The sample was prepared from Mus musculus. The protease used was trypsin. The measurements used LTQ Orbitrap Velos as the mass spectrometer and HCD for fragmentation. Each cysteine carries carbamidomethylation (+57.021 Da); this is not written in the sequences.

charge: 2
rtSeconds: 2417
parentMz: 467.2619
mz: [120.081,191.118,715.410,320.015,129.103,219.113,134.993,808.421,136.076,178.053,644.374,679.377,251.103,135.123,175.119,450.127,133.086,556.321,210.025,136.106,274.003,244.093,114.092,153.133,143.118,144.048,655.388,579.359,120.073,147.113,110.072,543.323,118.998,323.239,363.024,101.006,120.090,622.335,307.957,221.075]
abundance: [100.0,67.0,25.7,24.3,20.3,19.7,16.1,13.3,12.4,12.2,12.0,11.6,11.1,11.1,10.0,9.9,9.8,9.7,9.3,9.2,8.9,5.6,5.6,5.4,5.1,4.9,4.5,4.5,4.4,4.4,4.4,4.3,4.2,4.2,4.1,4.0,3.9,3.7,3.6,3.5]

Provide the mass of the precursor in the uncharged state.
932.509 Da, found by subtracting 1.00728 from the m/z and multiplying the difference by 2.

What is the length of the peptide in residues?
It has 9 residues.

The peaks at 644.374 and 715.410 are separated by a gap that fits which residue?
The spacing of 71.036 matches alanine (A), whose residue mass is 71.037.

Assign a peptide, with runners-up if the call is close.
1. AFATGYGLK[Label:13C(6)]	99%

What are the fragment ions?
120.08 immonium F | 135.12 y1-H2O | 136.08 immonium Y | 136.11 y1-NH3 | 153.13 y1 | 191.12 a2 | 219.11 b2 | 323.24 y3 | 543.32 y5 | 644.37 y6 | 715.41 y7

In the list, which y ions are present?
y1, y3, y5, y6 and y7.

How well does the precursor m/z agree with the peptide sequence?
theoretical_mz=467.2604; error=+3.2 ppm.

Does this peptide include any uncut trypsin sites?
No, none.